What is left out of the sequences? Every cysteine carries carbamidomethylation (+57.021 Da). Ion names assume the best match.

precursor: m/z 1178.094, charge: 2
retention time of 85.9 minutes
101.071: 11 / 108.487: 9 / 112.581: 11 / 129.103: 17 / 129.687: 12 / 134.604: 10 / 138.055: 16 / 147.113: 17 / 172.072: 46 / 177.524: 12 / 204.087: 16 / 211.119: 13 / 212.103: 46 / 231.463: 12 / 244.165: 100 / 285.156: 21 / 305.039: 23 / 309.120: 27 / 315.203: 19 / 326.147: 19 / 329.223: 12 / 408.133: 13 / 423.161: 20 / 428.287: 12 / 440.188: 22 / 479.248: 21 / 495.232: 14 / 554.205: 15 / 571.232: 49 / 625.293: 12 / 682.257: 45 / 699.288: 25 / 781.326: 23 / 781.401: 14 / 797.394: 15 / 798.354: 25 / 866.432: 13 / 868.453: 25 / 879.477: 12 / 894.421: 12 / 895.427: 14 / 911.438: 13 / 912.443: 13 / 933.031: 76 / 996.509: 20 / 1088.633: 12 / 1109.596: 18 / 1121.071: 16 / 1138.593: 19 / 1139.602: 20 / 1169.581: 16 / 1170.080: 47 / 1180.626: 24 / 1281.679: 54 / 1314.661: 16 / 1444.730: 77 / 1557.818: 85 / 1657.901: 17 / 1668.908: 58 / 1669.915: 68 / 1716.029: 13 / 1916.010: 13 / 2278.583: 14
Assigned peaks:
m/z 147.113: y1 +K
m/z 244.165: y2 +P
m/z 315.203: y3 +A
m/z 428.287: y4 +L
m/z 868.453: y8
m/z 996.509: y9 +Q
m/z 1109.596: y10 +L
m/z 1180.626: y11 +A
m/z 1281.679: y12 +T
m/z 1444.730: y13 +Y
m/z 1557.818: y14 +L
m/z 1916.010: y17 +MQV
m/z 1121.071: y20²⁺ +PNN
m/z 212.103: b2 +NP
m/z 326.147: b3 +N
m/z 440.188: b4 +N
m/z 571.232: b5 +M
m/z 699.288: b6 +Q
m/z 798.354: b7 +V
m/z 911.438: b8 +L
m/z 129.103: y1-H2O
m/z 309.120: b3-NH3
m/z 423.161: b4-NH3
m/z 554.205: b5-NH3
m/z 682.257: b6-NH3
m/z 781.326: b7-NH3
m/z 894.421: b8-NH3
m/z 1169.581: prec-NH3²⁺
m/z 101.071: Imm-Q
m/z 912.443: b8 iso1
Peptide call: NPNNMQVLYTALQHSSELAPK
Conf.: 99%
Molecular formula: C102H163N29O33S
Calculated mass: 2354.1689 Da
Intensity explained: 56%
Protein's organism: Homo sapiens
Measured neutral mass: 2354.173 Da
Order not fixed by the main ion series: H14-E17

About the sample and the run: Sample from Homo sapiens. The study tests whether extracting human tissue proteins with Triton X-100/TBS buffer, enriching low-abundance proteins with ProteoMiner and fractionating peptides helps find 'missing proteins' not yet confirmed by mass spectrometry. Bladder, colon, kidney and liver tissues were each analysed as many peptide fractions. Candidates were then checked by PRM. Proteins were digested with trypsin. Fragmentation: HCD.